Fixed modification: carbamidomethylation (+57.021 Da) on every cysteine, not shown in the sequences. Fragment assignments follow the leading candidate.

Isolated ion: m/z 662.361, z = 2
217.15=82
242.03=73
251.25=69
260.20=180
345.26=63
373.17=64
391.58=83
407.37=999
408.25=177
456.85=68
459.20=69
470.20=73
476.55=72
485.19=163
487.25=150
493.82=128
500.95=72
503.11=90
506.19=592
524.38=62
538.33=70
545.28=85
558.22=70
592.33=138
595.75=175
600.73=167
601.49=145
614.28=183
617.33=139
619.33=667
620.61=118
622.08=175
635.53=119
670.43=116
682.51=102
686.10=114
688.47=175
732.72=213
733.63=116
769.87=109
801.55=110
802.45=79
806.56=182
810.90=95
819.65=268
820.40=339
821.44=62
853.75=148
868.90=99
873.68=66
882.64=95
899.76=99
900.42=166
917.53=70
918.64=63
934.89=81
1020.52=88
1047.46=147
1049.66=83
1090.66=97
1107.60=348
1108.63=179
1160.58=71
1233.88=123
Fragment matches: {"y2": 260.20, "y3": 407.37, "y4": 506.19, "y5": 619.33, "y6": 732.72, "y7": 819.65, "y9": 1020.52, "y10": 1107.60, "b2": 217.15, "b6": 592.33, "b9": 917.53, "y10-NH3": 1090.66, "b4-H2O": 373.17, "b5-H2O": 487.25, "b7-NH3": 688.47, "b9-NH3": 900.42, "b10-NH3": 1047.46, "b11-NH3": 1160.58, "y7-H2O or b8-NH3": 801.55, "y3 13C": 408.25, "y6 13C": 733.63, "y10 13C": 1108.63}
Suggested sequence: TDSSNSILVFLK
Match confidence: near certain
Monoisotopic mass: 1322.7082 Da
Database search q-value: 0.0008
Protein match: KIAA0319 like (KIAA0319L, M3TYA5)
Species: Sus scrofa
Stretches of unproven order: T1-D2, S4-N5, L11-K12

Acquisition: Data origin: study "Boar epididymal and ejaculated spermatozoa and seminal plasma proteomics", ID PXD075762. This one is from Sus scrofa domesticus. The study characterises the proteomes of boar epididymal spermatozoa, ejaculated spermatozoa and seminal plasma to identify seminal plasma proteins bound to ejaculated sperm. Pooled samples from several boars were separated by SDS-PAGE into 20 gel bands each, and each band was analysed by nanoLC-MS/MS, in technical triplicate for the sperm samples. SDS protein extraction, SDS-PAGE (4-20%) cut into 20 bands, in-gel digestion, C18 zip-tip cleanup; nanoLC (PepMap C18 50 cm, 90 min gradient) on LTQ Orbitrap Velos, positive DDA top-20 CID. Conditions of this sample: strain: Pietrain; material: ejaculated spermatozoa; health: mature fertile; fraction: gel band 18; extract: SDS extraction, SDS-PAGE in-gel tryptic digest. Protein cleavage by trypsin. The measurements used LTQ Orbitrap Velos as the mass spectrometer and CID for fragmentation. Fragment masses are of low resolution, good to about 0.5 m/z.